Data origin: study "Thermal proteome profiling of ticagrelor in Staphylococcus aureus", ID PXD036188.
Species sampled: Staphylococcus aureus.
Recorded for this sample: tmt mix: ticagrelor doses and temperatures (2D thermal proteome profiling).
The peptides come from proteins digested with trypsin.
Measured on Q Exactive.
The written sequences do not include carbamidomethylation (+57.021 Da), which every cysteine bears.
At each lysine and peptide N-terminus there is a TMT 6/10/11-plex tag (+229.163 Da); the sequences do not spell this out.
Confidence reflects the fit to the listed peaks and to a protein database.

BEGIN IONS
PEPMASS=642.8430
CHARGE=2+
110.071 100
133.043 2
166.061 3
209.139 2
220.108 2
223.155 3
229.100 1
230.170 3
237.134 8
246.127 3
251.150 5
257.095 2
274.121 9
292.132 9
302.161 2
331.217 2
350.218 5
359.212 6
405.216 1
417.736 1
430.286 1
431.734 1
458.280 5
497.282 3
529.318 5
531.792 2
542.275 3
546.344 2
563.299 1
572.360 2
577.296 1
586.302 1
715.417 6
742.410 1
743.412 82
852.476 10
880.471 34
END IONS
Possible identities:
1. EVADVHLCL, almost certain, 99%
Theoretical neutral mass: 1283.6747 Da
Precursor mass error: -2.5 ppm
Cleavages seen: 7 of 8
Stretches of unproven order: D4-V5
Peak assignments: 292.132 (y(2)+) | 405.216 (y(3)+) | 542.275 (y(4)+) | 359.212 (b(1)+) | 458.280 (b(2)+) | 529.318 (b(3)+) | 743.412 (b(5)+) | 880.471 (b(6)+) | 497.282 (b(7)++) | 577.296 (b(8)++) | 274.121 (y(2)-H2O+) | 431.734 (b(6)-H2O++) | 331.217 (a(1)+) | 430.286 (a(2)+) | 715.417 (a(5)+) | 852.476 (a(6)+) | 209.139 (int VH-CO) | 223.155 (int HL-CO) | 237.134 (int VH) | 251.150 (int HL) | 350.218 (int VHL) | 110.071 (immonium H) | 133.043 (immonium C(cam)) | 230.170 (cleaved tag)